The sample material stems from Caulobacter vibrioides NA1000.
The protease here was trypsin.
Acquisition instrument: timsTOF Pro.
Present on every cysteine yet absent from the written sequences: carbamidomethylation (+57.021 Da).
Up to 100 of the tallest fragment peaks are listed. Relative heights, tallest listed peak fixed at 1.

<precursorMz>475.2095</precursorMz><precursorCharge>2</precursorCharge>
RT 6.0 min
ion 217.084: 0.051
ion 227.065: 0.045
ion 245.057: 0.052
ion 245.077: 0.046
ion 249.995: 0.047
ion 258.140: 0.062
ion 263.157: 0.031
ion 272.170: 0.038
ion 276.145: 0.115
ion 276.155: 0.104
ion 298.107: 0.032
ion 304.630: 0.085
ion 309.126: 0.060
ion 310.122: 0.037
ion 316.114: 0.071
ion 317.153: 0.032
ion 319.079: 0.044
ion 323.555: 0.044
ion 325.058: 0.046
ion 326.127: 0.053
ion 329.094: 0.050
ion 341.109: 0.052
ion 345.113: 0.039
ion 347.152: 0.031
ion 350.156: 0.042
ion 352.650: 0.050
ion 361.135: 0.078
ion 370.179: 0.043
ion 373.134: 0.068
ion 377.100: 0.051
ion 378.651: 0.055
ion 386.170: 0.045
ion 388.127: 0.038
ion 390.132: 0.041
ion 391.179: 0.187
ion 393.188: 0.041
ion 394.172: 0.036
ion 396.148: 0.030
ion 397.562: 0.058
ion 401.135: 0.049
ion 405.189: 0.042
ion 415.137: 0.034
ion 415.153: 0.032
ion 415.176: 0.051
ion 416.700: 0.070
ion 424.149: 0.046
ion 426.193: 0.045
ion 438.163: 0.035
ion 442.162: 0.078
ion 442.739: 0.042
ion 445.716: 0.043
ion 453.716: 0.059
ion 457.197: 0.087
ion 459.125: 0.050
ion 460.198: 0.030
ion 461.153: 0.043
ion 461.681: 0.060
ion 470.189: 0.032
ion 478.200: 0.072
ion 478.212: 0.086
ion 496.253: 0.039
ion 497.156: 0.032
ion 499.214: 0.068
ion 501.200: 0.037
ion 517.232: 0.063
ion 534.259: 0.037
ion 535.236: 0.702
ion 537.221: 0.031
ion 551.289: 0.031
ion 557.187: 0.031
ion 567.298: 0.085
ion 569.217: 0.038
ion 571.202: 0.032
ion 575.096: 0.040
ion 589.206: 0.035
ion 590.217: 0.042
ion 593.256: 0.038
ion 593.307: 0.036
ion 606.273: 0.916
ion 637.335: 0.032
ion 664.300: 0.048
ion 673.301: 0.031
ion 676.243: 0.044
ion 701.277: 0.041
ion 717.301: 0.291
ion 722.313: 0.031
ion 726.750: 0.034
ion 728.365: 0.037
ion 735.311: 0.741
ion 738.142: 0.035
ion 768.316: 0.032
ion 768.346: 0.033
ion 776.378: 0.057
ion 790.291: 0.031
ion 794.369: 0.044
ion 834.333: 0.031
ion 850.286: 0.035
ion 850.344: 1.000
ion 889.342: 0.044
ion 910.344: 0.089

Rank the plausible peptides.
#1 VDEAGSDEK (very strong)

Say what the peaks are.
227.065 is DE-H2O internal; 245.077 is DE internal; 258.140 is y2-H2O+; 276.155 is y2+; 316.114 is DEA internal; 373.134 is DEAG internal; 391.179 is y3+; 415.176 is b4+; 460.198 is y4-H2O+; 478.212 is y4+; 517.232 is y5-H2O+; 535.236 is y5+; 606.273 is y6+; 717.301 is y7-H2O+; 735.311 is y7+; 850.344 is y8+

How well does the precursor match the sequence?
m/z calculated: 475.2091. Resulting error: +0.9 ppm.

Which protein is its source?
Inorganic pyrophosphatase (ppa, Q9AC20), residues 97 to 105.

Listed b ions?
b4.

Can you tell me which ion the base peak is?
m/z 850.344, ion y8+, the last 8 residues (DEAGSDEK), charge 1+.